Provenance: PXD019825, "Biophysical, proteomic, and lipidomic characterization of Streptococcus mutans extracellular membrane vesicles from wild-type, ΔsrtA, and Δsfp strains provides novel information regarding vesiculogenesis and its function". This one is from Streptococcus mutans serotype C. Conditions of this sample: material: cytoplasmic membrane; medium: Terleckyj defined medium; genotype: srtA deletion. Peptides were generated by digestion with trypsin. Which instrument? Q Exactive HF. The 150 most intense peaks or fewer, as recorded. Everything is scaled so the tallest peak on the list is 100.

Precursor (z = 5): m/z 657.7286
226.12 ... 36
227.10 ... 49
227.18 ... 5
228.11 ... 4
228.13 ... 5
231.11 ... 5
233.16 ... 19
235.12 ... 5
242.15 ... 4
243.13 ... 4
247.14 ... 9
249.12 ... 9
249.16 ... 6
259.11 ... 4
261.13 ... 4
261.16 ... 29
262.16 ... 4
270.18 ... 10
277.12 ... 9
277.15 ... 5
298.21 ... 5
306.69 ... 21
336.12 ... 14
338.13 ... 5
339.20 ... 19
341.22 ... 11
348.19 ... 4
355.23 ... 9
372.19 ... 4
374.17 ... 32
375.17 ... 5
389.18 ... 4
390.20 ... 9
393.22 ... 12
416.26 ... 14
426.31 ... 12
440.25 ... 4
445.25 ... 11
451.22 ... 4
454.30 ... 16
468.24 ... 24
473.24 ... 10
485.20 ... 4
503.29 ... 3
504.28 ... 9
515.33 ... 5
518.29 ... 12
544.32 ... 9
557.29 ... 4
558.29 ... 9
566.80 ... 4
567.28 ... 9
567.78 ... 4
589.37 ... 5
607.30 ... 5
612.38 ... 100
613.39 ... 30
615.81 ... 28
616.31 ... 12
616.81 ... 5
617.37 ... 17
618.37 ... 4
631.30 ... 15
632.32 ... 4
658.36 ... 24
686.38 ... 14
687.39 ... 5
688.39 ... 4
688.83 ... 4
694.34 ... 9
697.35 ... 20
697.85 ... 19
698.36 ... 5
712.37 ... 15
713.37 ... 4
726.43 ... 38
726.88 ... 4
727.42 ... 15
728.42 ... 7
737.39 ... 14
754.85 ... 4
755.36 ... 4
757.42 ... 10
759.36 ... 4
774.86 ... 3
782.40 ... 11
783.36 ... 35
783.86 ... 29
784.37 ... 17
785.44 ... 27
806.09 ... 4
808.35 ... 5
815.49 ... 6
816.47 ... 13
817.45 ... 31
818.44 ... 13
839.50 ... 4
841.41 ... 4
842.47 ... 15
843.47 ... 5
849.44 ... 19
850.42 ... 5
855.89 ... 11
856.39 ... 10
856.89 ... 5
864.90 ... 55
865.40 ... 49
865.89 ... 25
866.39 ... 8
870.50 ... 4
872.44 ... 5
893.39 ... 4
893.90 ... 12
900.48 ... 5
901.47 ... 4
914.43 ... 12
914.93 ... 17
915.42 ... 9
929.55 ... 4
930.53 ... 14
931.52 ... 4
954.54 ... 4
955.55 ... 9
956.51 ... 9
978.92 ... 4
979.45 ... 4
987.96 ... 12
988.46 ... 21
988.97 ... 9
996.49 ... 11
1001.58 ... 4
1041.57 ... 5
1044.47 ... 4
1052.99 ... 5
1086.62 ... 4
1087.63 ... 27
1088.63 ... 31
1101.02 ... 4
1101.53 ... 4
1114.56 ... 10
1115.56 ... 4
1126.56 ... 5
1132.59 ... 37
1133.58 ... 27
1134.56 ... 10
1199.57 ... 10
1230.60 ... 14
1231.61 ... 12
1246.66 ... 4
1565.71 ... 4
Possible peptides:
1) ALLGVYPQLEPEFVYGDYPHFHGHKENK (prob. 99%)
Mods: none; Elemental formula: C155H218N38O42; Error: -0.7 ppm; Taxon: Streptococcus mutans; Measured neutral mass: 3283.607 Da; Residues whose order the peaks leave open: A1-L3, P7-Q8, P11-E12, G23-H24, N27-K28
Interpreted peaks:
y2+ 261.16
y2+ isotope 262.16
internal LGV 270.18
b3+ 298.21
internal YGD 336.12
internal PQL 339.20
b4+ 355.23
y3-H2O+ 372.19
internal PEF 374.17
internal PEF isotope 375.17
internal YPQ 389.18
y3+ 390.20
a5+ 426.31
b5+ 454.30
internal PQLE 468.24
internal PEFV 473.24
y4+ 518.29
y9-H2O++ 558.29
y9++ 567.28
a6+ 589.37
y10-NH3++ 607.30
y10++ 615.81
y10++ isotope 616.31
y10++ 2nd isotope 616.81
b6+ 617.37
b6+ isotope 618.37
y11-NH3++ 688.83
y11++ 697.35
y11++ isotope 697.85
y6+ 712.37
y6+ isotope 713.37
y12++ 754.85
y12++ isotope 755.36
y13-NH3++ 774.86
y13++ 783.36
y13++ isotope 783.86
y13++ 2nd isotope 784.37
b8+ 842.47
b8+ isotope 843.47
y7+ 849.44
y14-H2O++ 855.89
y14-H2O++ isotope 856.39
y14-H2O++ 2nd isotope 856.89
y14++ 864.90
y14++ isotope 865.40
y14++ 2nd isotope 865.89
y14++ 3rd isotope 866.39
y15++ 914.43
y15++ isotope 914.93
b9+ 955.55
y8-NH3+ 979.45
y16++ 987.96
y16++ isotope 988.46
y16++ 2nd isotope 988.97
y8+ 996.49
y18++ 1101.02
y18++ isotope 1101.53
y10+ 1230.60
y10+ isotope 1231.61
y13+ 1565.71
Probable second peptide in the scan: IFIKGEEISDLNPVQLR, 3+, precursor 657.70. Ions: y3+ 416.26, y4+ 515.33, y5+ 612.38, y6+ 726.43, y7+ 839.50, b8+ 930.53, y9+ 1041.57, b10+ 1132.59